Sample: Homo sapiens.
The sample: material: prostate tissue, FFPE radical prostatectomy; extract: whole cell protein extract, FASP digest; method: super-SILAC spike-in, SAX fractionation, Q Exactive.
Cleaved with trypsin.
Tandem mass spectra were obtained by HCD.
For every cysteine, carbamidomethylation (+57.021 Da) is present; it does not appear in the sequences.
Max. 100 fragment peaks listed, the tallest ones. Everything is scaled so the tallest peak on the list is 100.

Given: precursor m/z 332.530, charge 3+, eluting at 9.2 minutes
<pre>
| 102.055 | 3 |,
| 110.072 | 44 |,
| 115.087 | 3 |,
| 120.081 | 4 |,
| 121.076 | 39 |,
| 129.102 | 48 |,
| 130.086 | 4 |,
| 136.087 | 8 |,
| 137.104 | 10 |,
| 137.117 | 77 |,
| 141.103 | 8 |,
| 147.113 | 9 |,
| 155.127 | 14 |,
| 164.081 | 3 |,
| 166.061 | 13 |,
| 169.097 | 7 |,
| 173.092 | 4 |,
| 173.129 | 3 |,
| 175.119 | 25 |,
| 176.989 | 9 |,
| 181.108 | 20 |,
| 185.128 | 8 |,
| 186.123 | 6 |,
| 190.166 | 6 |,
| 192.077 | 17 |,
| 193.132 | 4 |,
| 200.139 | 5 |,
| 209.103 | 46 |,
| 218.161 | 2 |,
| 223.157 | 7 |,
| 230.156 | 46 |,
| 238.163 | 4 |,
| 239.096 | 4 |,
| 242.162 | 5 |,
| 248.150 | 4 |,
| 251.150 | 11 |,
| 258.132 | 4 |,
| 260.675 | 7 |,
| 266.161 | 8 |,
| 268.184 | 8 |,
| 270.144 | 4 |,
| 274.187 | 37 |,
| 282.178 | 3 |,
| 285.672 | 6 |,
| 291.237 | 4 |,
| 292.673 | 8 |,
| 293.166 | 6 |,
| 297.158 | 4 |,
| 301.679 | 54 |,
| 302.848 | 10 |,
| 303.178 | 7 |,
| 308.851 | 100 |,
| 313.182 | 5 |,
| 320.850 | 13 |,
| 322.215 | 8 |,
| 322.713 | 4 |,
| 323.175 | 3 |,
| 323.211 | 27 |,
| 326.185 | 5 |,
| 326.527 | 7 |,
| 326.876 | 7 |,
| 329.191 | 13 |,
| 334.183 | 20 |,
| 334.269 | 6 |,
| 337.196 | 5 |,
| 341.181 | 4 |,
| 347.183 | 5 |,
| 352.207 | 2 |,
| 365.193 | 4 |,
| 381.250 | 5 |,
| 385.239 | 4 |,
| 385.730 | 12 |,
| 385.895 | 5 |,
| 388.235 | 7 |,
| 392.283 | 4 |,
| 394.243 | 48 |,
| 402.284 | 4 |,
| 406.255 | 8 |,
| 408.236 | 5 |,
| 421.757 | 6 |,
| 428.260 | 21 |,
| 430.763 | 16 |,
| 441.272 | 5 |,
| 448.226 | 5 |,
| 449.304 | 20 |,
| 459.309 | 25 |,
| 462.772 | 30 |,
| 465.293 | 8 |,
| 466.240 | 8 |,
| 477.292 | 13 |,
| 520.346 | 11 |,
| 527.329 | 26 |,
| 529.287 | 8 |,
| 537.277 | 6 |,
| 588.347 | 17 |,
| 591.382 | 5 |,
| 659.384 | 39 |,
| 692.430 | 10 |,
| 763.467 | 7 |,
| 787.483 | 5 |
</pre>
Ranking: {"AHKAEGKVR": "very high, 99%"}
Modifications: none | Formula: C42H74N16O12 | Calculated monoisotopic mass: 994.5672 Da | Explained intensity: 41% | Species: Homo sapiens | Order not shown by the fragments: none
Identified fragments: y8^3 = 308.851; y7^2 = 394.243; y4^2 = 230.156; b2 = 209.103; Imm-H = 110.072; y6 = 659.384; y2 = 274.187; y8^2 = 462.772; y4 = 459.309; y1 = 175.119; a2 = 181.108; y5 = 588.347; y7-NH3^2 = 385.730; internal-HKAE = 466.240; p-H2O^3 = 326.527; b5 = 537.277; y5-H2O^2 = 285.672; b3 = 337.196; b4 = 408.236; y7 = 787.483; y3-NH3^2 = 193.132; y7-H2O^2 = 385.239; y3 = 402.284; Imm-E = 102.055